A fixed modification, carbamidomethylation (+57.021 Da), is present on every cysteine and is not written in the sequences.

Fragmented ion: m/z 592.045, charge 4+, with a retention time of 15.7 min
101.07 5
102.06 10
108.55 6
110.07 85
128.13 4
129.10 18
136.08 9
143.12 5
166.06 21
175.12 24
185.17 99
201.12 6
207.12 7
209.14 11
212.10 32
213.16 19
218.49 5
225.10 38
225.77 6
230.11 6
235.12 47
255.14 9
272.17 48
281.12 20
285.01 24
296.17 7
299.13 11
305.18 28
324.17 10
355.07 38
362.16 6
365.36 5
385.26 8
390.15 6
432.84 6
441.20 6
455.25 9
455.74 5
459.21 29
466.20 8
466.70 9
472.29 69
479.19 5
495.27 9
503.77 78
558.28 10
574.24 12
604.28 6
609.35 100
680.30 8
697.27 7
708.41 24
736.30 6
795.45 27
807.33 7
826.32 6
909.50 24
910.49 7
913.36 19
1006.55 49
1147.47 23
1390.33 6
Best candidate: VLPHSHVEEDTDPNSVHSIPR
Reliability: almost certain
Lower-ranked matches: none found
Modified residues: none
Elemental formula: C101H157N31O35
Calculated mass: 2364.1458 Da
Protein: Fibulin-2 (FBLN2, P98095)
Location: 411-431
Neutral mass: 2364.151 Da
Stretches of unproven order: V1-L2, P3-D12
Fragment assignments:
102.06	E immonium
110.07	H immonium
175.12	y1
185.17	a2
201.12	SI internal
207.12	PH-CO internal
212.10	PN internal
213.16	b2
225.10	HS internal
235.12	PH internal
255.14	y2-NH3
272.17	y2
281.12	PNS-H2O internal
296.17	y5-H2O++
299.13	PNS internal
305.18	y5++
324.17	SHV internal
362.16	HSH internal
385.26	y3
455.25	y8++
459.21	PHSH internal
472.29	y4
495.27	y9-NH3++
503.77	y9++
558.28	PHSHV internal
609.35	y5
708.41	y6
795.45	y7
909.50	y8
1006.55	y9

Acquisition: Species sampled: Homo sapiens. Dissociation method: HCD.